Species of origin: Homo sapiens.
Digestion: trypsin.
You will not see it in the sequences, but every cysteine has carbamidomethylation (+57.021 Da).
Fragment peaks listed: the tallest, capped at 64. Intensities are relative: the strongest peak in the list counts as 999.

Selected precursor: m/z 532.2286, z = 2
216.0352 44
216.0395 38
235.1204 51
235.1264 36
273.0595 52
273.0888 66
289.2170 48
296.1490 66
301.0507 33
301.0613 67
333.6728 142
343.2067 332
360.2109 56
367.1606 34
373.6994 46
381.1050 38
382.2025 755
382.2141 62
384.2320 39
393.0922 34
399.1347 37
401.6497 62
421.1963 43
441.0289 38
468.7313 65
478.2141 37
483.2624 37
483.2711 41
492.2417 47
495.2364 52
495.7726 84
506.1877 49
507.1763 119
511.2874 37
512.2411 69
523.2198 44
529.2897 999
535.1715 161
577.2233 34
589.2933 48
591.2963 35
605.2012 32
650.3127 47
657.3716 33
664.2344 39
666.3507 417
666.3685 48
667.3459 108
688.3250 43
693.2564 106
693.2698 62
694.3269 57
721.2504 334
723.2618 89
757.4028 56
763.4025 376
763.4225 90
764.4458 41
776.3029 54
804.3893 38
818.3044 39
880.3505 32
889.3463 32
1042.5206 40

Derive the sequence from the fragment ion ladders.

The 2+ precursor at m/z 532.2286 corresponds to a neutral mass of 1062.443 Da.

y ladder as read from the C-terminus, with water plus a proton (19.018) as the base:
y? 343.2067: +324.1889 = a gap of unknown composition
y? 529.2897: +186.0830 = W
y? 666.3507: +137.0610 = H
y? 763.4025: +97.0518 = P
From the last y ion to the whole peptide (MH+): 300.05 = a gap of unknown composition

b ladder from the N-terminus, baseline proton = 1.007:
b? 301.0613: +300.0540 = a gap of unknown composition
b? 535.1715: +234.1102 = a gap (could be A + Y, or F + S, or H + P, in either order)
b? 721.2504: +186.0789 = W
b? 818.3044: +97.0540 = P
b? 889.3463: +71.0419 = A
Interval from the last b ion to the full peptide (MH+ less H2O): 156.09 = R

The steps fix <gap 300.0540>PHWPAR, where a mass stands for residues that they leave open.

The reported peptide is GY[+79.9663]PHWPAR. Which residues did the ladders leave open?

GY[+79.9663] accounts for the 300.0540 gap (calc. 300.051).
The whole peptide comes to 1062.444 Da, against 1062.443 measured.

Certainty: confident
Assignments:
235.1204	internal PH
273.0595	a2
301.0613	b2
333.6728	y5 2+
343.2067	y3
382.2025	y6 2+
421.1963	internal PHW
507.1763	a4
523.2198	p-H2O 2+
529.2897	y4
535.1715	b4
589.2933	internal PHWPA
664.2344	internal Y[+79.9663]PHW
666.3507	y5
693.2564	a5
721.2504	b5
763.4025	y6
818.3044	b6
889.3463	b7